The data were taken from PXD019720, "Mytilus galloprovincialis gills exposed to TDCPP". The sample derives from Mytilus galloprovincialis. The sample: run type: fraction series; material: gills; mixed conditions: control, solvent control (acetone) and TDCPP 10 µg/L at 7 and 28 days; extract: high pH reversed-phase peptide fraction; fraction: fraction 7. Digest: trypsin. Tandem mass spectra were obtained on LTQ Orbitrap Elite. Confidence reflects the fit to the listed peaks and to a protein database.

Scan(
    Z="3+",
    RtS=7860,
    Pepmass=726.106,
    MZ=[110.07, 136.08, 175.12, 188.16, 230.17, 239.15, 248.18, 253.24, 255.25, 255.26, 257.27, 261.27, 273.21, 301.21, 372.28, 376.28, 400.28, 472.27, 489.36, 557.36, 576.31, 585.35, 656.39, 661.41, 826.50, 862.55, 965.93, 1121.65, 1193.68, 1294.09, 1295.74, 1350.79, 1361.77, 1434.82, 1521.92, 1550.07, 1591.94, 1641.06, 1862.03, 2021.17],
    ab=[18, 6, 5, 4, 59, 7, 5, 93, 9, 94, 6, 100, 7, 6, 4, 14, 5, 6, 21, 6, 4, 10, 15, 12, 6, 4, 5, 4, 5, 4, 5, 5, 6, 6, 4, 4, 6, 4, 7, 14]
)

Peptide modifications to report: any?
Yes, the peptide bears a TMT 6/10/11-plex tag on the N-terminus, a TMT 6/10/11-plex tag on K11 and a TMT 6/10/11-plex tag on K15.

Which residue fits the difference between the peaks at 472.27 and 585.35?
Peak-to-peak difference 113.08; matches leucine or isoleucine (L/I), residue mass 113.08.

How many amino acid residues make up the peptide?
Residues: 15.

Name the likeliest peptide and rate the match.
(+229.16)-ANGLAAVGQFK(+229.16)GDIK(+229.16)
Confidence in the match: 0.99

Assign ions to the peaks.
whole tag at 230.17; y2 at 489.36; b5 at 656.39; y1 at 376.28; y4 at 661.41; b4 at 585.35; a1 at 273.21; y11 at 1591.94; b1 at 301.21; b7 at 826.50; a4 at 557.36; b3 at 472.27